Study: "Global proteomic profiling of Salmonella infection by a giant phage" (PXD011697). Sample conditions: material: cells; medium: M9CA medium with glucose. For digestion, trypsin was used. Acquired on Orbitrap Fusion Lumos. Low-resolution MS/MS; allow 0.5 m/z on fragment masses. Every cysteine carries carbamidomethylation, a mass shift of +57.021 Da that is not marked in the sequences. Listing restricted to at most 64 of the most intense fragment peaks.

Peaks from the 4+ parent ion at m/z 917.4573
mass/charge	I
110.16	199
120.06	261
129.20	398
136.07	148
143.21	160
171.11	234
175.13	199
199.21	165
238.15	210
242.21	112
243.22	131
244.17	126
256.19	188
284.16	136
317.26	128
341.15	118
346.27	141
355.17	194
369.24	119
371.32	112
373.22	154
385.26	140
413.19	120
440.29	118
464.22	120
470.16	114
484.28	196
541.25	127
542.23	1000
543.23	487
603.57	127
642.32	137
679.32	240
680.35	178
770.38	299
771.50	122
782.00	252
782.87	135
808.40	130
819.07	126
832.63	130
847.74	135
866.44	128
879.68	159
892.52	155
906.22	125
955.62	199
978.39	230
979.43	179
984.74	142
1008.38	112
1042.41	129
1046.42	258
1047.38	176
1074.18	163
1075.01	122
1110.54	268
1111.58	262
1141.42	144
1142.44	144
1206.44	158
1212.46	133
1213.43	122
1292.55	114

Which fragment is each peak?
y6 = 542.23; y6 M+1 = 543.23; b7 = 770.38; y21^2 = 1110.54; Imm-F = 120.06; b9 = 1046.42; b13^2 = 782.00; y7 = 679.32; b2-H2O = 238.15; Imm-H = 110.16; y1 = 175.13; b16^2 = 955.62; b4 = 484.28; b3 = 355.17; b2 = 256.19; b9 M+1 = 1047.38; y17^2 = 879.68; b10 = 1206.44; Imm-Y = 136.07; b6 = 642.32; y8 = 808.40; b14^2 = 832.63; y10 = 1042.41; y3 = 317.26; b5 = 541.25; b7 M+1 = 771.50

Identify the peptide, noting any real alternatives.
RVVEGTQFECLKDTFVGPTLIAYSM[+15.9949]EHPGAAAR (99%)

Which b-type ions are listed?
b2, b3, b4, b5, b6, b7, b9, b10, b13, b14 and b16.

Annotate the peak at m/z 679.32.
Peak at m/z 679.32, assigned y7: the last 7 residues (HPGAAAR), charge 1+.